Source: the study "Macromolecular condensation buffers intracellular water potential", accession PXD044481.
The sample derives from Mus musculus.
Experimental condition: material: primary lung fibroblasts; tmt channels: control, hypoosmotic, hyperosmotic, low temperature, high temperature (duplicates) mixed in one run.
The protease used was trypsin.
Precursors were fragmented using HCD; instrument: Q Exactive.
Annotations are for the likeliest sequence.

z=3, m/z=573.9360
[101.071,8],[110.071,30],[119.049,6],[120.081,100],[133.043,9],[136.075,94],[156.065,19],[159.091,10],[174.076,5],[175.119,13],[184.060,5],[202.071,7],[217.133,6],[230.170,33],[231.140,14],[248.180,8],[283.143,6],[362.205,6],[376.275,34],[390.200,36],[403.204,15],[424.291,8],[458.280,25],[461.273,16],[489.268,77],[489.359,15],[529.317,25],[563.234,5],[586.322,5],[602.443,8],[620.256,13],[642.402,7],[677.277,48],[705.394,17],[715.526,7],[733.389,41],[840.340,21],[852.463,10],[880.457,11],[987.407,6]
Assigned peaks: y1 +R at 175.119, y4 +GGN at 403.204, y5 +C(+57.02) at 563.234, y6 +G at 620.256, y7 +G at 677.277, y8 +Y at 840.340, y9 +F at 987.407, b1 +(+229.16)-C(+57.02) at 390.200, b2 +V at 489.268, b3 +P at 586.322, b4 +F at 733.389, b5 +F at 880.457, a1 at 362.205, a2 at 461.273, a4 at 705.394, a5 at 852.463, imm(F) at 120.081, imm(C(cam)) at 133.043, imm(Y) at 136.075, cleaved tag at 230.170
Assignment: (+229.16)-C(+57.02)VPFFYGGC(+57.02)GGNR
Reliability: 0.99
Could also be: n/a
Precursor error: +0.1 ppm
Intensity explained: 69%
Backbone bonds with an ion: 10 of 12
Protein's organism: Mus musculus
Observed mass: 1718.786 Da
Order not shown by the fragments: G10-N12